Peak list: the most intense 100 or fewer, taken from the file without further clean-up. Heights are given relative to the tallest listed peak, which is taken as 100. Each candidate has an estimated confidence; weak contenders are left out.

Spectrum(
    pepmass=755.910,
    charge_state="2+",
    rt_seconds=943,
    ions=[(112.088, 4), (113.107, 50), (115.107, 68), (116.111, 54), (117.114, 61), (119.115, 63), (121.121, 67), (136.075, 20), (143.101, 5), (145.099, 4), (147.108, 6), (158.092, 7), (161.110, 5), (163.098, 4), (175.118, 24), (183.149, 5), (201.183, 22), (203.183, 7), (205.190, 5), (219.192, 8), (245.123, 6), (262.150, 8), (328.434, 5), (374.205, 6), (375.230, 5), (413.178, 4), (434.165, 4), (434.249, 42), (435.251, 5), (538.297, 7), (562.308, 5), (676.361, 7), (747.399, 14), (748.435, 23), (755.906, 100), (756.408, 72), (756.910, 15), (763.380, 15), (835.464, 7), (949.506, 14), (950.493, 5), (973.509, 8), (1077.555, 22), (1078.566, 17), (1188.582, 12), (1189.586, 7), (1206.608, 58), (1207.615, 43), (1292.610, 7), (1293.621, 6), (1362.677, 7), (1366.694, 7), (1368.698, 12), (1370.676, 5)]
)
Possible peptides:
#1 (itraq8)-EQNSPIYISR 99%
Chemical formula: C59[13C]7H107N18[15N]O21
Theoretical neutral mass: 1509.8094 Da
Backbone bonds with an ion: 8 of 9
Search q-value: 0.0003
Annotation: [(175.118, "y1"), (262.150, "y2"), (375.230, "y3"), (538.297, "y4"), (748.435, "y6"), (835.464, "y7"), (949.506, "y8"), (1077.555, "y9"), (434.249, "b1"), (562.308, "b2"), (676.361, "b3"), (763.380, "b4"), (973.509, "b6"), (158.092, "y1-NH3"), (245.123, "y2-NH3"), (747.399, "p-NH3(2+)"), (755.906, "p(2+)"), (374.205, "int PIY"), (112.088, "Imm-R-NH3"), (136.075, "Imm-Y"), (113.107, "reporter"), (115.107, "reporter"), (116.111, "reporter"), (117.114, "reporter"), (119.115, "reporter"), (121.121, "reporter"), (435.251, "b1 13C"), (756.408, "p(2+) 13C"), (756.910, "p(2+) 13C2"), (1078.566, "y9 13C")]

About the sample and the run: Digestion was done with trypsin. Spectrometer: Q Exactive.